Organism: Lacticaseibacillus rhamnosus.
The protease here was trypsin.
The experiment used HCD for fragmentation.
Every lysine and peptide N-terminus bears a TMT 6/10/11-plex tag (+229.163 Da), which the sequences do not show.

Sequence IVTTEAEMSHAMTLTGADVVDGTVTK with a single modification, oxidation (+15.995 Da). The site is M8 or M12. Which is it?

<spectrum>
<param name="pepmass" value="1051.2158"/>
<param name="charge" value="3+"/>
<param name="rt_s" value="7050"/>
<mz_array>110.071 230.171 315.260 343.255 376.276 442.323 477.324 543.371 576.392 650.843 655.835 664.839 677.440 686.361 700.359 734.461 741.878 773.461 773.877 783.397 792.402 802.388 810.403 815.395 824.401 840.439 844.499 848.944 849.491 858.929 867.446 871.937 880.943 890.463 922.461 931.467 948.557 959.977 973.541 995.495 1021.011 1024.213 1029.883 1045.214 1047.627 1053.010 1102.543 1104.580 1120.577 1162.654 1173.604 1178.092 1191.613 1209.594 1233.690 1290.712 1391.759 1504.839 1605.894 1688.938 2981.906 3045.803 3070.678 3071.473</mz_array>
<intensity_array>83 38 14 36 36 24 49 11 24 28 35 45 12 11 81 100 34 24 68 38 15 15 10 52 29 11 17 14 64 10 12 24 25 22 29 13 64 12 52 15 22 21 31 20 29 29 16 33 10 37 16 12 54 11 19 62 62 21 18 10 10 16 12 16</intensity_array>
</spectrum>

The residue carrying it is M12: IVTTEAEMSHAM[Oxidation]TLTGADVVDGTVTK. The site that agrees with b10++ at 664.839, b11++ at 700.359 and b9+ at 1191.613 is M12 and not M8.

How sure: 0.99
Peaks accounted for:
376.276: y1+
477.324: y2+
576.392: y3+
677.440: y4+
734.461: y5+
849.491: y6+
948.557: y7+
1047.627: y8+
1162.654: y9+
1233.690: y10+
1290.712: y11+
1391.759: y12+
1504.839: y13+
1605.894: y14+
343.255: b1+
442.323: b2+
543.371: b3+
773.461: b5+
844.499: b6+
973.541: b7+
1104.580: b8+
1191.613: b9+
664.839: b10++
700.359: b11++
773.877: b12++
824.401: b13++
880.943: b14++
931.467: b15++
959.977: b16++
995.495: b17++
1053.010: b18++
1102.543: b19++
1209.594: b21++
1688.938: y15-CH4SO+
1173.604: b9-H2O+
655.835: b10-H2O++
815.395: b13-H2O++
871.937: b14-H2O++
922.461: b15-H2O++
315.260: a1+
1029.883: parent-CH4SO+++
1045.214: parent-H2O+++
110.071: imm(H)
230.171: tag ion